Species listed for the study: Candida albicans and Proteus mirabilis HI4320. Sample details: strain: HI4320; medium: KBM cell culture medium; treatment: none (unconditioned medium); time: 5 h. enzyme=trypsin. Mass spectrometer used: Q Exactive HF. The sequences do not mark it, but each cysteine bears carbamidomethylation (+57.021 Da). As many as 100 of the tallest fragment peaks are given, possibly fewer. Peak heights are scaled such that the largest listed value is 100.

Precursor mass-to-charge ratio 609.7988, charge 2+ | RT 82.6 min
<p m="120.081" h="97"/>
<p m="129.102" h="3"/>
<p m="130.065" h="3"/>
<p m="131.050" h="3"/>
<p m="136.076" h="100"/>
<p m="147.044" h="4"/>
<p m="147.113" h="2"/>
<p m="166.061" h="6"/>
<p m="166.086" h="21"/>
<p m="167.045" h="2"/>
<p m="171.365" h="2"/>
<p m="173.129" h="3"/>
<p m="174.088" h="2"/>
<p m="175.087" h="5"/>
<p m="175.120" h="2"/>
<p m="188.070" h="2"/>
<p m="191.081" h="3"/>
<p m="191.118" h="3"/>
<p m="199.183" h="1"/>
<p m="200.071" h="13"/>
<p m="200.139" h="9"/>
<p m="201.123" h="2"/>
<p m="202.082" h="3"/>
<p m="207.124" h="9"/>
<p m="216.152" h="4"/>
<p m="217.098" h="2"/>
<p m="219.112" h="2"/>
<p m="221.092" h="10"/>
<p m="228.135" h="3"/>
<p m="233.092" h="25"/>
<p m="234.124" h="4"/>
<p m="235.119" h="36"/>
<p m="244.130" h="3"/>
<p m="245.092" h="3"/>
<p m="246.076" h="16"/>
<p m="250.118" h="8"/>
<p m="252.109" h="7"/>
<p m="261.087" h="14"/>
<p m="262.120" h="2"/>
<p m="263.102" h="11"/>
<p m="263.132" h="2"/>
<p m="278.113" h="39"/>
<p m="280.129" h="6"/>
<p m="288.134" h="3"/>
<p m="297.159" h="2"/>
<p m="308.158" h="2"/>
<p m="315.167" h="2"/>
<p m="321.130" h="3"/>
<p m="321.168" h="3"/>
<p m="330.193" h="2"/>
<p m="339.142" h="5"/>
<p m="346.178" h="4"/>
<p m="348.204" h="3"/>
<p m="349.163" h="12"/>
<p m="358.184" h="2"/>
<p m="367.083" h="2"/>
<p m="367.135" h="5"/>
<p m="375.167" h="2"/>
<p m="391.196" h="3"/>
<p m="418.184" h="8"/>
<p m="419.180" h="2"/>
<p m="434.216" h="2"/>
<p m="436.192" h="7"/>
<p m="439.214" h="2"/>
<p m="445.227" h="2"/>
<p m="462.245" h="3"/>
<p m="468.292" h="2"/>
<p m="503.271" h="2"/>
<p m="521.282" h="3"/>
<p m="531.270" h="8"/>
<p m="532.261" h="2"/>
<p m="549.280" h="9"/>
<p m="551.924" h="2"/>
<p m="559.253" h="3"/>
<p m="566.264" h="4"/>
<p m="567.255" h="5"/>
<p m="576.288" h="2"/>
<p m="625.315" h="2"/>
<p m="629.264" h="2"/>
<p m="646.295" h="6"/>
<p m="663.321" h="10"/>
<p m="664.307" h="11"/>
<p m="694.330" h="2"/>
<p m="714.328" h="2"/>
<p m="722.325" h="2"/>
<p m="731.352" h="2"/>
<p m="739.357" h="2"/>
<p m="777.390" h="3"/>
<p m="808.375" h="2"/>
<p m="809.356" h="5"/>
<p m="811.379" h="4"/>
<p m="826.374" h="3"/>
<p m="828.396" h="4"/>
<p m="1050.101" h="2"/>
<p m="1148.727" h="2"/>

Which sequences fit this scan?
{"YNLPHNSLNF": 0.99}

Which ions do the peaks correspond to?
120.081 [imm F], 136.076 [imm Y], 166.086 [y1], 173.129 [int. SL-CO], 174.088 [int. NS-CO], 200.139 [int. NL-CO], 201.123 [int. SL], 202.082 [int. NS], 207.124 [int. PH-CO], 228.135 [int. NL], 235.119 [int. PH], 250.118 [a2], 252.109 [int. HN], 261.087 [b2-NH3], 262.120 [y2-H2O], 263.102 [y2-NH3], 278.113 [b2], 280.129 [y2], 315.167 [int. NSL], 321.130 [int. HNS-H2O], 339.142 [int. HNS], 348.204 [int. LPH], 349.163 [int. PHN], 391.196 [b3], 436.192 [int. PHNS], 462.245 [y8-H2O 2+], 549.280 [int. PHNSL], 576.288 [y5-H2O], 625.315 [b5], 663.321 [int. PHNSLN], 714.328 [y6-NH3], 722.325 [b6-NH3], 731.352 [y6], 739.357 [b6], 808.375 [b7-H2O], 809.356 [b7-NH3], 811.379 [y7-NH3], 826.374 [b7], 828.396 [y7]

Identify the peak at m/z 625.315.
Ion b5 is the peak at m/z 625.315: the first 5 residues (YNLPH), charge 1+.

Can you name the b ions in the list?
b2, b3, b5, b6 and b7.